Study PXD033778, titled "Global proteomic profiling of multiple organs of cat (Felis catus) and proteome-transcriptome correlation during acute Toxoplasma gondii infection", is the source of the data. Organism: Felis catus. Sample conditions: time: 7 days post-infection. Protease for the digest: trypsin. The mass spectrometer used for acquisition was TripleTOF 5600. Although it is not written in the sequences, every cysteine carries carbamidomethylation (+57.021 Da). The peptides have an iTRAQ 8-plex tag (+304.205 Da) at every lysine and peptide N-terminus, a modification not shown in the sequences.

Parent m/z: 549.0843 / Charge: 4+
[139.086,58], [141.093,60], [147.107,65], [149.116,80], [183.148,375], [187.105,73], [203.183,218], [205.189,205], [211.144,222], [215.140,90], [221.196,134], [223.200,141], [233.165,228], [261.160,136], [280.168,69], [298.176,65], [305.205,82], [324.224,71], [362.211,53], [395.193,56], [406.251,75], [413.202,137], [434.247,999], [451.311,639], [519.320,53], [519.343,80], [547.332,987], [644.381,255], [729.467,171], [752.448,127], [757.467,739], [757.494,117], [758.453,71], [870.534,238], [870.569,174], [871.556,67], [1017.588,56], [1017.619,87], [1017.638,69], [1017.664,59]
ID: ELPLIFITPLSDVK
Confidence in the match: very strong, 99%
PTMs: only the fixed ones
Molecular formula: C90[13C]14H173N21[15N]2O27
Intensity explained: 57%
Bonds covered: 8 of 13
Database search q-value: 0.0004
Protein match: Titin (TTN, A0ABI8A553)
Position in protein: 13980-13993
Species: Felis catus
Neutral mass: 2192.308 Da
Annotation:
[139.086,58] (?), [141.093,60] (?), [147.107,65] (?), [149.116,80] (?), [183.148,375] (?), [187.105,73] (?), [203.183,218] (?), [205.189,205] (?), [211.144,222] (?), [215.140,90] (?), [221.196,134] (?), [223.200,141] (?), [233.165,228] (?), [261.160,136] (?), [280.168,69] (?), [298.176,65] (?), [305.205,82] (?), [324.224,71] (internal LPL), [362.211,53] (?), [395.193,56] (?), [406.251,75] (a1), [413.202,137] (?), [434.247,999] (b1), [451.311,639] (y1), [519.320,53] (?), [519.343,80] (a2), [547.332,987] (b2), [644.381,255] (b3), [729.467,171] (a4), [752.448,127] (y4), [757.467,739] (b4), [757.494,117] (?), [758.453,71] (?), [870.534,238] (?), [870.569,174] (b5), [871.556,67] (?), [1017.588,56] (?), [1017.619,87] (b6), [1017.638,69] (?), [1017.664,59] (?)